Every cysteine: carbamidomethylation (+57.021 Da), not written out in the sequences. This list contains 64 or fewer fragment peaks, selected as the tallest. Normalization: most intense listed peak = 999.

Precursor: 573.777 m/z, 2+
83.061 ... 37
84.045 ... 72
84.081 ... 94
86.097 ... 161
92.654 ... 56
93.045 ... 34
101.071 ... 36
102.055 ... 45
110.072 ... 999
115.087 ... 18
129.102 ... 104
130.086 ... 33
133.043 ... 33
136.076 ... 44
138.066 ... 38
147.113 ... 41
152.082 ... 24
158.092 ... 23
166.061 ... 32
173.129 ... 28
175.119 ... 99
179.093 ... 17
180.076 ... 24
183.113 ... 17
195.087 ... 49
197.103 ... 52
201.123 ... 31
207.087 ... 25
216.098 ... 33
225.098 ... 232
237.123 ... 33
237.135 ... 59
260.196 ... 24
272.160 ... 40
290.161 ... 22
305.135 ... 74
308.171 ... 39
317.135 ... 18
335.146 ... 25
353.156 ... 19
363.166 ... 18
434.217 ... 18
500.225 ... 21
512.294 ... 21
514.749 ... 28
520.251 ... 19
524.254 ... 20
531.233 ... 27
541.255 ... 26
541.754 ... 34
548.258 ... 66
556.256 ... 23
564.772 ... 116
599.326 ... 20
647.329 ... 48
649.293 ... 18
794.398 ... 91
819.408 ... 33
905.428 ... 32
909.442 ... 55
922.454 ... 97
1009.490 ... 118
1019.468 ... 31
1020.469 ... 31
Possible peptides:
#1 HSQFVNCVR: 0.99
PTMs: only the fixed ones | Calculated monoisotopic mass: 1145.5400 Da | Intensity explained: 59% | Bond coverage: 7 of 8 | Taxon: Sparus aurata | Measured neutral mass: 1145.539 Da | Order not fixed by the main ion series: C7-V8
Marked peaks:
83.061 ... 37 "?"
84.045 ... 72 "imm(Q-NH3)"
84.081 ... 94 "?"
86.097 ... 161 "?"
92.654 ... 56 "?"
93.045 ... 34 "?"
101.071 ... 36 "imm(Q)"
102.055 ... 45 "?"
110.072 ... 999 "imm(H)"
115.087 ... 18 "?"
129.102 ... 104 "?"
130.086 ... 33 "?"
133.043 ... 33 "imm(C(cam))"
136.076 ... 44 "?"
138.066 ... 38 "?"
147.113 ... 41 "?"
152.082 ... 24 "?"
158.092 ... 23 "y1-NH3"
166.061 ... 32 "?"
173.129 ... 28 "?"
175.119 ... 99 "y1"
179.093 ... 17 "?"
180.076 ... 24 "?"
183.113 ... 17 "?"
195.087 ... 49 "?"
197.103 ... 52 "a2"
201.123 ... 31 "?"
207.087 ... 25 "b2-H2O"
216.098 ... 33 "int SQ"
225.098 ... 232 "b2"
237.123 ... 33 "?"
237.135 ... 59 "?"
260.196 ... 24 "?"
272.160 ... 40 "?"
290.161 ... 22 "?"
305.135 ... 74 "?"
308.171 ... 39 "?"
317.135 ... 18 "?"
335.146 ... 25 "b3-H2O"
353.156 ... 19 "b3"
363.166 ... 18 "int SQF"
434.217 ... 18 "y3"
500.225 ... 21 "b4"
512.294 ... 21 "?"
514.749 ... 28 "?"
520.251 ... 19 "?"
524.254 ... 20 "?"
531.233 ... 27 "y4-NH3"
541.255 ... 26 "?"
541.754 ... 34 "?"
548.258 ... 66 "y4"
556.256 ... 23 "?"
564.772 ... 116 "precursor-H2O²⁺"
599.326 ... 20 "?"
647.329 ... 48 "y5"
649.293 ... 18 "?"
794.398 ... 91 "y6"
819.408 ... 33 "?"
905.428 ... 32 "y7-NH3"
909.442 ... 55 "?"
922.454 ... 97 "y7"
1009.490 ... 118 "y8"
1019.468 ... 31 "?"
1020.469 ... 31 "?"

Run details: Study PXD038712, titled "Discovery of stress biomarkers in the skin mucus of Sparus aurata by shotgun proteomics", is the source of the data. Sample organism: Sparus aurata. The digestion used trypsin. The spectra were recorded on Q Exactive.